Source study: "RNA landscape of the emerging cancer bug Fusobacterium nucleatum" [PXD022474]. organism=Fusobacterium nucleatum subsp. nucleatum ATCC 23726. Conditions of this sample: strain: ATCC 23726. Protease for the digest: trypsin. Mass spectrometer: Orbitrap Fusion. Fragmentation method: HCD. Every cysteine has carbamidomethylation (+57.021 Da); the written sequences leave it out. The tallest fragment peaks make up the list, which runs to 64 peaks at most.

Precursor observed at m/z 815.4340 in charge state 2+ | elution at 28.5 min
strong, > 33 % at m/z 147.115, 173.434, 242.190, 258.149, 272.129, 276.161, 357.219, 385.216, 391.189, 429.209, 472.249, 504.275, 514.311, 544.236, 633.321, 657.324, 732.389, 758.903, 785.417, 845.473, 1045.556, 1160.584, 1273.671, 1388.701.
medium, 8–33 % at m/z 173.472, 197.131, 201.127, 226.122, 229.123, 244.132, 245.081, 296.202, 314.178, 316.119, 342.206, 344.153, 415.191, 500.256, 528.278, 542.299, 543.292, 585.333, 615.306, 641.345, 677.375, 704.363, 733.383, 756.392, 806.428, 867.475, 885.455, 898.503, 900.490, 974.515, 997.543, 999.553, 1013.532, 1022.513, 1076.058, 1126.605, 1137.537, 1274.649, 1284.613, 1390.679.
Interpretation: IKDLDAELVEIDEK 99%
Modifications: none; Calculated monoisotopic mass: 1628.8509 Da; Mass error: +1.6 ppm; Intensity explained: 60%; Bonds covered: 13 of 13; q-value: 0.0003; From protein: Serine--tRNA ligase (serS, Q8RH11)
Assigned peaks: 147.115 = y1+, 201.127 = int. DL-CO, 229.123 = int. DL, 242.190 = b2+, 244.132 = int. KD, 245.081 = int. DE, 258.149 = y2-H2O+, 276.161 = y2+, 314.178 = int. AEL, 316.119 = int. DAE, 342.206 = int. ELV, 344.153 = int. DLD, 357.219 = b3+, 391.189 = y3+, 415.191 = int. DLDA, 472.249 = int. KDLD, 504.275 = y4+, 585.333 = b5+, 615.306 = y5-H2O+, 633.321 = y5+, 732.389 = y6+, 733.383 = b13-H2O++, 758.903 = y13++, 785.417 = b7+, 845.473 = y7+, 898.503 = b8+, 974.515 = y8+, 1045.556 = y9+, 1160.584 = y10+, 1273.671 = y11+, 1388.701 = y12+